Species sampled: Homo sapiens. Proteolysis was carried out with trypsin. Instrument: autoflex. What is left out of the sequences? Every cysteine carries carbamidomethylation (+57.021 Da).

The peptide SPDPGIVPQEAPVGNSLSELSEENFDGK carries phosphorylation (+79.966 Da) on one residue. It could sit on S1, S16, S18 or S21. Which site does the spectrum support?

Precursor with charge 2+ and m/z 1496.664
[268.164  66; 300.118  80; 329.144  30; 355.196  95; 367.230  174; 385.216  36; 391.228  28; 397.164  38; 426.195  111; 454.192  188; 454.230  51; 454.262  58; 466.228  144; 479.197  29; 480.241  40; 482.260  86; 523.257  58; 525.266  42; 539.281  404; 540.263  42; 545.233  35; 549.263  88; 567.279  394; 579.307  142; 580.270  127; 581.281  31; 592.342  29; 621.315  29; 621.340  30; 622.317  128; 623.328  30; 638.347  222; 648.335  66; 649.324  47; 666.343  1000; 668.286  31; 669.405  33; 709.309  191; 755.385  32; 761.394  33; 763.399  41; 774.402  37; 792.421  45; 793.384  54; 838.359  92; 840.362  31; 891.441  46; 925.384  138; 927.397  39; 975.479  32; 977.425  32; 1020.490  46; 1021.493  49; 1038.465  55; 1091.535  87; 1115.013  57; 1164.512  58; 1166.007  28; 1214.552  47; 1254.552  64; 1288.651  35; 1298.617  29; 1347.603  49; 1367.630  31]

The answer is S16, corresponding to SPDPGIVPQEAPVGNS(ph)LSELSEENFDGK. Checked against y(11)+ at 1254.552 and y(12)+ at 1367.630: S16 fits, no fit for S18. S16 fits y(8)+ at 925.384, y(9)+ at 1038.465 and y(11)+ at 1254.552; the alternative, S21, fails to. The assignment to S16 agrees with b(5)+ at 454.192, b(6)+ at 567.279 and b(7)+ at 666.343, while the assignment to S1 does not.

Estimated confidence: almost certain, 98%
Identified fragments:
466.228,y(4)+
580.270,y(5)+ +N
709.309,y(6)+ +E
838.359,y(7)+ +E
925.384,y(8)+ +S
1038.465,y(9)+ +L
1254.552,y(11)+ +SE
1367.630,y(12)+ +L
1298.617,y(24)++
300.118,b(3)+ +SPD
397.164,b(4)+ +P
454.192,b(5)+ +G
567.279,b(6)+ +I
666.343,b(7)+ +V
763.399,b(8)+ +P
891.441,b(9)+ +Q
1020.490,b(10)+ +E
1091.535,b(11)+ +A
1115.013,y(21)-H3PO4++
549.263,b(6)-H2O+
648.335,b(7)-H2O+
426.195,a(5)+
539.281,a(6)+
638.347,a(7)+
268.164,int. PGI
329.144,int. QEA
367.230,int. PGIV
454.230,int. VPQE
480.241,int. PDPGI
579.307,int. PDPGIV
592.342,int. PGIVPQ
622.317,int. PQEAPV
1021.493,b(10)+ 13C